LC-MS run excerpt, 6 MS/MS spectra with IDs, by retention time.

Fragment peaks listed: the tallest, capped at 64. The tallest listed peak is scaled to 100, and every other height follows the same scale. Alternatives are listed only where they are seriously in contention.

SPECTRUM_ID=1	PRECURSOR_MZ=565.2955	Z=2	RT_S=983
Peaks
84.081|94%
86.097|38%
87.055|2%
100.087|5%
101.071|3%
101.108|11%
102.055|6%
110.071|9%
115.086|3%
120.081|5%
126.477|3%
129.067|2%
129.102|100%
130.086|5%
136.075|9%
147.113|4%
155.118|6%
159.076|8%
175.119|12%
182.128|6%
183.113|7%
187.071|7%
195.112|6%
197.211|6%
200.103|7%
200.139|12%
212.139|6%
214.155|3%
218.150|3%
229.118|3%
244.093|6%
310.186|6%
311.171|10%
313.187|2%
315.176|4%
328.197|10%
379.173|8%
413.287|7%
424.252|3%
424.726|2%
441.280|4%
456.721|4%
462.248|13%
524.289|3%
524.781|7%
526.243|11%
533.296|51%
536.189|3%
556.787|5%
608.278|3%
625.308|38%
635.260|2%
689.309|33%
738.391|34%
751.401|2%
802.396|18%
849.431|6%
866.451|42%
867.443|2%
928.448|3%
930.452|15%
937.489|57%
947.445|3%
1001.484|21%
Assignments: K-NH3 immonium = 84.081, L/I immonium = 86.097, Q immonium = 101.071, a1 = 101.108, F immonium = 120.081, Y immonium = 136.075, y1 = 175.119, b2-H2O = 182.128, b2-NH3 = 183.113, b2 = 200.139, b4-H2O²⁺ = 212.139, b3-H2O = 310.186, b3-NH3 = 311.171, AQI internal = 313.187, y3-CH4SO = 315.176, b3 = 328.197, y3 = 379.173, a4 = 413.287, b4-NH3 = 424.252, b4 = 441.280, y4-CH4SO = 462.248, y4 = 526.243, precursor-CH4SO²⁺ = 533.296, precursor-NH3²⁺ = 556.787, y5-CH4SO = 625.308, y5 = 689.309, y6-CH4SO = 738.391, b6 = 751.401, y6 = 802.396, y7-CH4SO = 866.451, y7 = 930.452, y8-CH4SO = 937.489, y8 = 1001.484
Suggested sequence: KAQIYFGM(ox)R
P(correct): 99%
Modified residues: oxidation on M8
Matched intensity: 72%
Bond coverage: 7 of 8
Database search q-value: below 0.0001
Protein: STI1 domain-containing protein (SMACR_01394, A0A8S8ZUE7)
Protein positions: 458-466
Protein's organism: Sordaria macrospora
Neutral mass: 1128.576 Da
Residues the ladder does not order: G7-M8

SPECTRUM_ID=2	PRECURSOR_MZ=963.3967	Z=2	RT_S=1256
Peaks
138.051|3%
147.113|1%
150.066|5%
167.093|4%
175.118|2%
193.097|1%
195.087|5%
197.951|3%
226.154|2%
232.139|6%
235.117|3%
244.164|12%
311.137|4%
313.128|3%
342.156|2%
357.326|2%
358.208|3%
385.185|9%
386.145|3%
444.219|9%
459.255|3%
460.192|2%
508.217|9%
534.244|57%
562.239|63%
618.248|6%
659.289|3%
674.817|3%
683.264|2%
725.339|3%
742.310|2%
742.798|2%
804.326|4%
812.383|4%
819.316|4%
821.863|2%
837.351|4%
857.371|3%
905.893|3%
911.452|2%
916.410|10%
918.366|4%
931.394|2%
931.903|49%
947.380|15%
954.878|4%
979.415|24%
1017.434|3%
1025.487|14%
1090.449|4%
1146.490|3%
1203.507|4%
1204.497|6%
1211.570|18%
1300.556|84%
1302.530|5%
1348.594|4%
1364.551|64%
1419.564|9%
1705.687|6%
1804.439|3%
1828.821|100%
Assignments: y1 = 175.118, a2 = 193.097, y2 = 232.139, FGH internal = 342.156, PC(cam)Q internal = 386.145, y4-CH4SO = 444.219, y4 = 508.217, a5 = 534.244, b5 = 562.239, b6 = 659.289, y13-H2O²⁺ = 742.310, y13-NH3²⁺ = 742.798, b7 = 819.316, precursor-CH4SO²⁺ = 931.394, b8 = 947.380, precursor-NH3²⁺ = 954.878, y9 = 979.415, y10-NH3 = 1090.449, y11-CH4SO = 1203.507, y12-CH4SO = 1300.556, y12 = 1364.551, y15 = 1705.687
Suggested sequence: GYFGHPC(cam)QPATSDM(ox)EGR
P(correct): 99%
Modified residues: carbamidomethylation on C7 and oxidation on M14
Matched intensity: 53%
Bond coverage: 8 of 16
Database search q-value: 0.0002
Protein: Extracellular serine-rich protein (SMACR_07157, A0A8S8ZQM1)
Protein positions: 65-81
Protein's organism: Sordaria macrospora
Neutral mass: 1924.779 Da
Residues the ladder does not order: G1-Y2, F3-H5, P9-D13, M14-E15

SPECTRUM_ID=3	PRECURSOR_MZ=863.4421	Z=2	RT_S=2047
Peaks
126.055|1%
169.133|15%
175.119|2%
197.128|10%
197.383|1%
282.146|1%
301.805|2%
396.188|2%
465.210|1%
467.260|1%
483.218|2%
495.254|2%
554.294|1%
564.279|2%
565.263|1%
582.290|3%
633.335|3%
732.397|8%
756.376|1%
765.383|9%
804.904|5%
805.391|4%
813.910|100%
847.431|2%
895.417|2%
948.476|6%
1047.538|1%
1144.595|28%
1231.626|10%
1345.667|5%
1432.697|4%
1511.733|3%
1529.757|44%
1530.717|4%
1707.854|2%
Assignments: a2 = 169.133, y1 = 175.119, b2 = 197.128, PPS internal = 282.146, PPSN internal = 396.188, a5 = 467.260, PPSNS internal = 483.218, b5 = 495.254, a6 = 554.294, b6-H2O = 564.279, b6-NH3 = 565.263, b6 = 582.290, y6 = 633.335, y7 = 732.397, y15-H2O²⁺ = 756.376, y15²⁺ = 765.383, y16-H2O²⁺ = 804.904, y16-NH3²⁺ = 805.391, y16²⁺ = 813.910, y8 = 847.431, y9 = 948.476, y10 = 1047.538, y11 = 1144.595, y12 = 1231.626, y13 = 1345.667, y14 = 1432.697, y15-H2O = 1511.733, y15 = 1529.757
Suggested sequence: VPPSNSPVTDVSSNAVR
P(correct): 99%
Modified residues: none
Matched intensity: 95%
Bond coverage: 12 of 16
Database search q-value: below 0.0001
Protein: lytic cellulose monooxygenase (C4-dehydrogenating) (SMACR_04518, A0A8S8ZR64)
Protein positions: 84-100
Protein's organism: Sordaria macrospora
Neutral mass: 1724.870 Da
Residues the ladder does not order: S12-V16

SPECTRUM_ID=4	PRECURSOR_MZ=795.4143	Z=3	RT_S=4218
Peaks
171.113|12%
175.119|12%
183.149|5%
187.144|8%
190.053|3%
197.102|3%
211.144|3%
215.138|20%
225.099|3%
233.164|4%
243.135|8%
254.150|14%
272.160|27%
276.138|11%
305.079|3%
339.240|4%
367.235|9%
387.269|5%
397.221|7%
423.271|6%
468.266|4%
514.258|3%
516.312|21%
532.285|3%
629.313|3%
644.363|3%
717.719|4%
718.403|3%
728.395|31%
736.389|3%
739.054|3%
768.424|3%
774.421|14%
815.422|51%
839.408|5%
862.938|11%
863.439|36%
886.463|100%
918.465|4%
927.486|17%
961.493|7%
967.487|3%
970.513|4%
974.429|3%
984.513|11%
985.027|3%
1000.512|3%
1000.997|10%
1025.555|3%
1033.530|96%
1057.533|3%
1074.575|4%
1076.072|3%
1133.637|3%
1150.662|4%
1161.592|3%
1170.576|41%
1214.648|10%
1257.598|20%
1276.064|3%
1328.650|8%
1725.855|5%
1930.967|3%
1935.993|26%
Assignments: b2 = 171.113, y1 = 175.119, PL-CO internal = 183.149, LT-CO internal = 187.144, SH-CO internal = 197.102, PL internal = 211.144, LT internal = 215.138, SH internal = 225.099, EL internal = 243.135, b3-H2O = 254.150, b3 = 272.160, M(ox)K internal = 276.138, KPL internal = 339.240, b4-H2O = 367.235, y3 = 387.269, PLW internal = 397.221, y4 = 516.312, b5 = 532.285, y11²⁺ = 629.313, y6 = 728.395, y7 = 815.422, y15²⁺ = 862.938, y8 = 886.463, y16-NH3²⁺ = 918.465, y17²⁺ = 1000.512, y9 = 1033.530, b11-CH4SO = 1150.662, y10 = 1170.576, b11 = 1214.648, y11 = 1257.598, y12 = 1328.650, y17-CH4SO = 1935.993
Suggested sequence: GLTLM(ox)KPLWASHFASPDELVR
P(correct): 90%
Modified residues: oxidation on M5
Matched intensity: 76%
Bond coverage: 15 of 20
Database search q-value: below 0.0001
Protein: Glutaminase A (SMACR_02525, A0A8S8ZQD4)
Protein positions: 307-327
Protein's organism: Sordaria macrospora
Neutral mass: 2383.221 Da
Residues the ladder does not order: G1-L2, P7-W9, P16-D17, L19-V20

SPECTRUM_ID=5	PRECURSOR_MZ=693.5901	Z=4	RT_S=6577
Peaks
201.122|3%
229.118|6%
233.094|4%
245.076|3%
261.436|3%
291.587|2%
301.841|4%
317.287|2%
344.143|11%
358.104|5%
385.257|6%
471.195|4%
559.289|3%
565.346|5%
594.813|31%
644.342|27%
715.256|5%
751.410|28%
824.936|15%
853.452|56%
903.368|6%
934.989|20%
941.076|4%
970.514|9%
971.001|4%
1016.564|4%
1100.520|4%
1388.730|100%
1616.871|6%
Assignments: TV internal = 201.122, DL internal = 229.118, a2 = 233.094, DE internal = 245.076, DLD internal = 344.143, b3-H2O = 358.104, y3 = 385.257, b4-H2O = 471.195, y9²⁺ = 559.289, y10²⁺ = 594.813, y11²⁺ = 644.342, b6-H2O = 715.256, y13²⁺ = 751.410, y14²⁺ = 824.936, y15²⁺ = 853.452, b8 = 903.368, y16²⁺ = 934.989, y17²⁺ = 970.514, y12 = 1388.730
Suggested sequence: EMDLDEVAYGFLTVANETMTRPIR
P(correct): 90%
Modified residues: none
Matched intensity: 90%
Bond coverage: 10 of 23
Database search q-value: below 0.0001
Protein: 5-oxoprolinase (SMACR_03136, A0A8S8ZXX1)
Protein positions: 472-495
Protein's organism: Sordaria macrospora
Neutral mass: 2770.331 Da
Residues the ladder does not order: E1-V7, N16-R21, P22-R24

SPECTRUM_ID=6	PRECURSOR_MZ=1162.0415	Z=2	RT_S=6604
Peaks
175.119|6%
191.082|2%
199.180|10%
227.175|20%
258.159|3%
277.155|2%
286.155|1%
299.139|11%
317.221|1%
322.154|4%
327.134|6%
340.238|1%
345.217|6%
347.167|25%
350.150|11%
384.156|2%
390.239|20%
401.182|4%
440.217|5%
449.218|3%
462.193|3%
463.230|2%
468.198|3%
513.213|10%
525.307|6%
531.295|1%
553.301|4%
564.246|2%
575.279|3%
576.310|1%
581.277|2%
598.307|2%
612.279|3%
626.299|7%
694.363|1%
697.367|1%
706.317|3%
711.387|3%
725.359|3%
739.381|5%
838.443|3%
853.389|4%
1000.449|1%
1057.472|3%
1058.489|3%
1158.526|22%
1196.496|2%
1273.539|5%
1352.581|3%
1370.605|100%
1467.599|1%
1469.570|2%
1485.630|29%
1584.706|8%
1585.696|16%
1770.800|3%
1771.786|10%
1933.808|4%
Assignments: y1 = 175.119, a2 = 199.180, b2 = 227.175, WV-CO internal = 258.159, IY internal = 277.155, WV internal = 286.155, YY-CO internal = 299.139, YW-CO internal = 322.154, YY internal = 327.134, y3 = 347.167, YW internal = 350.150, b3 = 390.239, WVD internal = 401.182, IYY internal = 440.217, YWV internal = 449.218, y4 = 462.193, YYW internal = 513.213, a4 = 525.307, b4 = 553.301, YWVD internal = 564.246, y5 = 575.279, YYWV internal = 612.279, IYYW internal = 626.299, y6 = 706.317, a5 = 711.387, b5 = 739.381, b6 = 838.443, y7 = 853.389, y8 = 1000.449, y9 = 1057.472, y10 = 1158.526, y11 = 1273.539, y12-H2O = 1352.581, y12 = 1370.605, y13 = 1485.630, y14 = 1584.706
Suggested sequence: LIYYWVDPDTGFFMLDGDR
P(correct): 99%
Modified residues: none
Matched intensity: 84%
Bond coverage: 16 of 18
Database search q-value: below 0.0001
Protein: Phosphoacetylglucosamine mutase (SMACR_05188, A0A8S8ZSI7)
Protein positions: 293-311
Protein's organism: Sordaria macrospora
Neutral mass: 2322.068 Da
Residues the ladder does not order: G17-D18

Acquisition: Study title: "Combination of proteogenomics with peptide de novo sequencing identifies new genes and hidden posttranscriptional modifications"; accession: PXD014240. Organism of origin: Sordaria macrospora. Experimental condition: strain: R19027 (wild type); genotype: wild type; genome: PRJNA391581; material: mycelium; time: 7 days; medium: BMM liquid medium; method: trypsin digestion, pH 8. The proteins underwent trypsin digestion.